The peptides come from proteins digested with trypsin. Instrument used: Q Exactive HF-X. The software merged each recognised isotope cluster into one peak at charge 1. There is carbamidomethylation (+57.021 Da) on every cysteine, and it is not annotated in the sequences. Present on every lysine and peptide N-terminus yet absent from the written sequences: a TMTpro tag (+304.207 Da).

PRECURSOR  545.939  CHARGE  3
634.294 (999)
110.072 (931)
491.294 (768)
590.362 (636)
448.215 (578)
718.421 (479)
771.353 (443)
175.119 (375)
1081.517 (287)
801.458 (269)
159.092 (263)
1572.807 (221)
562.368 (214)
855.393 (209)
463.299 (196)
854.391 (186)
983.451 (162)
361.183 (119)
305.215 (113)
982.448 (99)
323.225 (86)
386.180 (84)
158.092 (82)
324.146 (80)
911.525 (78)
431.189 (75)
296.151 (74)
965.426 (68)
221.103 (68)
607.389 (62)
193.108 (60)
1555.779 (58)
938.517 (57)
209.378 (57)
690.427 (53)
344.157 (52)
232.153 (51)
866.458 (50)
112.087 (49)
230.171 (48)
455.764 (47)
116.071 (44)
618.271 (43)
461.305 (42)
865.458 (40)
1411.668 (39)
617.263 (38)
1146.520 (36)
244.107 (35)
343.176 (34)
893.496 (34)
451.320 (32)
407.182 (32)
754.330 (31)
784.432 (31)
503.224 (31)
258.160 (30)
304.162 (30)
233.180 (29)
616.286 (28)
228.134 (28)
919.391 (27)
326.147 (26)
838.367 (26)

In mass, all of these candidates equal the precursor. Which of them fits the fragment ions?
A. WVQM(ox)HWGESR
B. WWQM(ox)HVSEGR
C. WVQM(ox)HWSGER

WVQM(ox)HWSGER (C). In terms of matched b and y ions, the counts are 9 for A, 4 for B and 11 for C.

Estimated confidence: very strong, 99%
Matched peaks: 110.072 immonium H, 112.087 immonium R-17, 158.092 y_1-17, 159.092 immonium W, 175.119 y_1, 228.134 internal VQ, 296.151 internal HW-28, 304.162 y_2, 305.215 cleaved tag, 324.146 internal HW, 343.176 y_3-18, 344.157 y_3-17, 361.183 y_3, 386.180 y_6^2+, 431.189 y_4-17, 448.215 y_4, 463.299 a_1, 491.294 b_1, 562.368 a_2, 590.362 b_2, 616.286 y_5-18, 617.263 y_5-17, 634.294 y_5, 690.427 a_3, 718.421 b_3, 754.330 y_6-17, 771.353 y_6, 801.458 b_4-64, 854.391 y_7-64, 865.458 b_4, 938.517 b_5-64, 982.448 y_8-64, 1081.517 y_9-64